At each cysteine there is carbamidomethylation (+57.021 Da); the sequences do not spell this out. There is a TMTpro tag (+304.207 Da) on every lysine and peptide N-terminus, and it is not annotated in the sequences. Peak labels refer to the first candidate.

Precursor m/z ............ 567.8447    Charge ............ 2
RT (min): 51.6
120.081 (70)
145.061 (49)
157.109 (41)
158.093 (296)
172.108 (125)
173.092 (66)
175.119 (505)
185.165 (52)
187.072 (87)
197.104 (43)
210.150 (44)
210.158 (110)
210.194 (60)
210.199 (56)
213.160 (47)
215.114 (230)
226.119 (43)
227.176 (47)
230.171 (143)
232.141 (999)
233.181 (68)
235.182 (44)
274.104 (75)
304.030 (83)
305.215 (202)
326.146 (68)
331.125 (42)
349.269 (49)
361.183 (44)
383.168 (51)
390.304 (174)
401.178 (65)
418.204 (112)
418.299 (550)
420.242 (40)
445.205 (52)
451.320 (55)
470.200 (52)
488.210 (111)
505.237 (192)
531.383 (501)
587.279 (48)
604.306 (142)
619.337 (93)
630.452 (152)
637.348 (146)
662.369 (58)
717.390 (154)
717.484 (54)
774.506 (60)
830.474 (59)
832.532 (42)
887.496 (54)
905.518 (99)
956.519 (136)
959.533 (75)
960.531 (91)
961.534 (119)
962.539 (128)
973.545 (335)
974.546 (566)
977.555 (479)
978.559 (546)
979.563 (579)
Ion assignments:
175.12	y1 +R
232.14	y2 +G
361.18	y3 +E
418.20	y4 +G
505.24	y5 +S
604.31	y6 +V
717.39	y7 +L
418.30	b1 +L
531.38	b2 +L
630.45	b3 +V
717.48	b4 +S
774.51	b5 +G
157.11	y1-H2O
158.09	y1-NH3
215.11	y2-NH3
401.18	y4-NH3
488.21	y5-NH3
587.28	y6-NH3
390.30	a1
145.06	internal SG
185.17	internal LV-CO
187.07	internal GE
213.16	internal LV
274.10	internal SGE
331.13	internal SGEG
305.22	cleaved tag
Sequence: LLVSGEGR
Est. probability: 99%
Modifications: only the fixed ones
Molecular formula: C43[13C]7H88N12[15N]2O15
Theoretical neutral mass: 1133.6729 Da
Protein match: Alanine aminotransferase 1 (Gpt, P25409)
Residues: 170-177
Species: Rattus norvegicus
Measured neutral mass: 1133.675 Da
Order not shown by the fragments: none

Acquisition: Sample source (organism): Rattus norvegicus. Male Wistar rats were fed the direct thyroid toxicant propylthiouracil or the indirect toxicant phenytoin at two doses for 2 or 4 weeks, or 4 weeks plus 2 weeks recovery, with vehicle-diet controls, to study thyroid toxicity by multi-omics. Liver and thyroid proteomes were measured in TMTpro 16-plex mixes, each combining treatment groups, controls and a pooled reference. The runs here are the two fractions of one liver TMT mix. Conditions of this sample: strain: Wistar (RjHan:WI), male; material: liver; fraction: 1. Proteolysis: trypsin. Note that the data were acquired on Q Exactive HF with HCD fragmentation.